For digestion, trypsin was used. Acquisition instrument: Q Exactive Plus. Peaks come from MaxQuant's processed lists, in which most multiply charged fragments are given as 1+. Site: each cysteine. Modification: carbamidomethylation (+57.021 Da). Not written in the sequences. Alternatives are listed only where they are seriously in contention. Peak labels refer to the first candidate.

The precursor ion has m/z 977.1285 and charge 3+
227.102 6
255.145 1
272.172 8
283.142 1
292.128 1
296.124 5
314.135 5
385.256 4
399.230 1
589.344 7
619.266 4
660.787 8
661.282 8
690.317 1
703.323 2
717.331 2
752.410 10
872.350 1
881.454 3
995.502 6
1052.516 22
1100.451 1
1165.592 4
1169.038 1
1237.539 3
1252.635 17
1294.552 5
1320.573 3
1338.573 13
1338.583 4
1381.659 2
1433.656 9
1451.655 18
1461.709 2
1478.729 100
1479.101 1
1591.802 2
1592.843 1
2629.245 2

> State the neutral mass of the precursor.
2928.364 Da, i.e. (m/z − 1.00728) × 3.

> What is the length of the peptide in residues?
It contains 26 residues.

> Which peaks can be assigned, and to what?
1478.729,y(13)
1052.516,y(9)
1451.655,b(13)
1252.635,y(11)
1338.573,b(12)
752.410,y(6)
1433.656,b(13)-H2O
661.282,b(12)-NH3²⁺
660.787,b(12)-H2O²⁺
272.172,y(2)
589.344,y(5)
227.102,internal PE
995.502,y(8)
296.124,internal PES-H2O
314.135,internal PES
1165.592,y(10)
385.256,y(3)
619.266,b(11)²⁺
1237.539,b(11)
881.454,y(7)
1320.573,b(12)-H2O
2629.245,y(23)
717.331,b(13)-H2O²⁺
1381.659,y(12)
1461.709,y(13)-NH3
1591.802,y(14)
872.350,b(8)
1100.451,b(10)
283.142,b(3)-H2O
255.145,y(2)-NH3

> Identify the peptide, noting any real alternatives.
ATQGDFDHVEHTIPESLGNEYGFLPR
Confidence in the match: 99%